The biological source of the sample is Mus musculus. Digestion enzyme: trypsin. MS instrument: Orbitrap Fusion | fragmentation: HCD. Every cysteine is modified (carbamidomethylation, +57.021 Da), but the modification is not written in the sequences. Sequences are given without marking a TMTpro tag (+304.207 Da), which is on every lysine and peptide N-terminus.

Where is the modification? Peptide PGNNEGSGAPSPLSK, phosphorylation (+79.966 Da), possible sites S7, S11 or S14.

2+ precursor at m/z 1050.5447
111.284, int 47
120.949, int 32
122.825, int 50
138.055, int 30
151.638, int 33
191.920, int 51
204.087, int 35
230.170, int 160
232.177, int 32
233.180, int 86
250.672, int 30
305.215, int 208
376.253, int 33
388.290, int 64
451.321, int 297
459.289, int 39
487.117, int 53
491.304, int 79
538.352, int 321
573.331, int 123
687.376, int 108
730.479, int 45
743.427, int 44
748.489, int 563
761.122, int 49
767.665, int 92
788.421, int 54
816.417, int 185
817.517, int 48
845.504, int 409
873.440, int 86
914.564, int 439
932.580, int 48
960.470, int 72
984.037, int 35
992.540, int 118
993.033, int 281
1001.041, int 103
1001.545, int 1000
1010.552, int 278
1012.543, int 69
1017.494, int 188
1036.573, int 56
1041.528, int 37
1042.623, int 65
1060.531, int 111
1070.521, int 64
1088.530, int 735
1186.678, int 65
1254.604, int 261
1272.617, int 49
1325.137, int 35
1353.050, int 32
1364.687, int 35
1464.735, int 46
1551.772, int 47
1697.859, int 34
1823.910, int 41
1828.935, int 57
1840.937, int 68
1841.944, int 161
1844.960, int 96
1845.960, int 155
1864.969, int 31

On the basis of y2 at 538.352 and y4 at 748.489, the site that fits is S11, not S14. The site that agrees with b7 at 960.470, b8 at 1017.494 and b9 at 1088.530 is S11 and not S7. Position of the modification: S11. Written out: PGNNEGSGAPS(ph)PLSK.

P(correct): 99%
Marked peaks: 305.215 [whole tag] | 451.321 [y1] | 459.289 [b2] | 538.352 [y2] | 573.331 [b3] | 687.376 [b4] | 730.479 [y4-H2O] | 748.489 [y4] | 788.421 [a5] | 816.417 [b5] | 817.517 [y5-H3PO4] | 873.440 [b6] | 914.564 [y6-H3PO4] | 960.470 [b7] | 1001.545 [prec-H3PO4(2+)] | 1012.543 [y6] | 1017.494 [b8] | 1041.528 [prec-H2O(2+)] | 1042.623 [y8-H3PO4] | 1060.531 [a9] | 1070.521 [b9-H2O] | 1088.530 [b9] | 1186.678 [y10-H3PO4] | 1254.604 [b11-H3PO4] | 1464.735 [b13-H3PO4] | 1551.772 [b14-H3PO4]